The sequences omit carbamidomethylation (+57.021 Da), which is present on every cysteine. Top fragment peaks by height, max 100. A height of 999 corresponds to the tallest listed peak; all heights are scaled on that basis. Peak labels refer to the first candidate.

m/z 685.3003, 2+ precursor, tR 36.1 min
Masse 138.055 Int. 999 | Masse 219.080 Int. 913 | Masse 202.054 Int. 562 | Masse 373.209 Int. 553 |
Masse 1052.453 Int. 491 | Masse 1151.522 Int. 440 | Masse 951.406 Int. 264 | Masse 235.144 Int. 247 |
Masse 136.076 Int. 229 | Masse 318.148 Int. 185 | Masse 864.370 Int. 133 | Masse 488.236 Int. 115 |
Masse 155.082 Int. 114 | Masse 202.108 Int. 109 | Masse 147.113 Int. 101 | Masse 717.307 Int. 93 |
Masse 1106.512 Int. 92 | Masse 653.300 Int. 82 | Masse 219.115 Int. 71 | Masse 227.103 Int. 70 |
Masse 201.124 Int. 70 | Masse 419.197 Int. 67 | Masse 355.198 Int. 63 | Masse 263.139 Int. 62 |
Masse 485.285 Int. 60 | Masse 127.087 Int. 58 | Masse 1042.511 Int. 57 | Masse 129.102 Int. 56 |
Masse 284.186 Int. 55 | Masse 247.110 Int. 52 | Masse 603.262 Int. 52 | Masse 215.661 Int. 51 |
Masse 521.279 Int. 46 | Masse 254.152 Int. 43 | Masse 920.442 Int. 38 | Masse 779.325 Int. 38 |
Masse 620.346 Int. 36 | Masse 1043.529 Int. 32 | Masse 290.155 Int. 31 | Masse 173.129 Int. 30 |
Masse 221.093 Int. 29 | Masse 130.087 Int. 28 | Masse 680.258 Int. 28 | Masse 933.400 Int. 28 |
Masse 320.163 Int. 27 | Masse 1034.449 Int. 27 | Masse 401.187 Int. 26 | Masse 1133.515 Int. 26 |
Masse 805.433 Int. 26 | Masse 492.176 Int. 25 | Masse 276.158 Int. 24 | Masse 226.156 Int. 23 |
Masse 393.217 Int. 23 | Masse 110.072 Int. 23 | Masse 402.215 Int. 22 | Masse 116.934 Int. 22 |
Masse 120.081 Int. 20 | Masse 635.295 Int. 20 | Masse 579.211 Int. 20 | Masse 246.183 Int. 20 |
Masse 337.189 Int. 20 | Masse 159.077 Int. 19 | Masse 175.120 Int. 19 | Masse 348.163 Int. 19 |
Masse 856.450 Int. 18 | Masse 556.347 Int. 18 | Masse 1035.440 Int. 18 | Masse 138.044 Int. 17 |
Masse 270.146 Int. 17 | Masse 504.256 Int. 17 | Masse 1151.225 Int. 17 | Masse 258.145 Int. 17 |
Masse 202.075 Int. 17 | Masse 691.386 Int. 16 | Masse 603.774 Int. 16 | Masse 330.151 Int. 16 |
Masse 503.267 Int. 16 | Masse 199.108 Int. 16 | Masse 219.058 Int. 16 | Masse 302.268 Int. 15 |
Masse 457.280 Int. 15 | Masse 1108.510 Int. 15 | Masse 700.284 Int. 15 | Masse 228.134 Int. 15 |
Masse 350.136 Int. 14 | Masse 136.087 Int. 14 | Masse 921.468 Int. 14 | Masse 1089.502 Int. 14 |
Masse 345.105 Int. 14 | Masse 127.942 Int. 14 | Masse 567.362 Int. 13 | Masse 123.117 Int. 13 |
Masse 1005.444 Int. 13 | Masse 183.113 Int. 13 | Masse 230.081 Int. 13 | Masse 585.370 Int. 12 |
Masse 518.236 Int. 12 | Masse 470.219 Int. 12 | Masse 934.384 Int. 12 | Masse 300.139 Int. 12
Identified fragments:
ion	m/z
y1 +K	147.11
y2 +E	276.16
y3 +P	373.21
y4 +D	488.24
y5 +D	603.26
y6 +N	717.31
y7 +F	864.37
y8 +S	951.41
y9 +T	1052.45
y10 +V	1151.52
b2 +AM(+15.99)	219.08
b3 +V	318.15
b4 +T	419.20
b6 +SF	653.30
y1-H2O	129.10
y1-NH3	130.09
y2-H2O	258.15
y3-H2O	355.20
y6-NH3	700.28
y8-H2O	933.40
y8-NH3	934.38
y9-H2O	1034.45
y10-H2O	1133.52
b2-CH4SO	155.08
b3-CH4SO	254.15
b3-H2O	300.14
b4-H2O	401.19
a3	290.16
internal VT-CO	173.13
internal VT-H2O	183.11
internal PE-CO	199.11
internal VT	201.12
internal M(+15.99)V-CO	219.12
internal PE	227.10
internal M(+15.99)V	247.11
internal NDD	345.11
internal FNDD	492.18
immonium F	120.08
ID: AM(+15.99)VTSFNDDPEK
Estimated confidence: 0.99
Other candidates: none close
Monoisotopic mass: 1368.5867 Da | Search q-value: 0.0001 | Protein's organism: Ectocarpus siliculosus | Stretches of unproven order: A1-M2
Probable second peptide in the scan: VYGEDNAVQM(+15.99)VK (2+), giving y2 246.18, b2 263.14, b3 320.16, y3 393.22, y4 521.28, y5 620.35, y6 691.39, y10 1106.51

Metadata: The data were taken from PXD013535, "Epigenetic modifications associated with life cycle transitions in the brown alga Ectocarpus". Derived from Ectocarpus siliculosus. Conditions of this sample: strain: Ec32; material: histones from isolated nuclei; extract: acid-extracted histones, SDS-PAGE gel band, protease digest. Protease used: trypsin. Mass spectrometer Q Exactive HF-X, fragmentation HCD.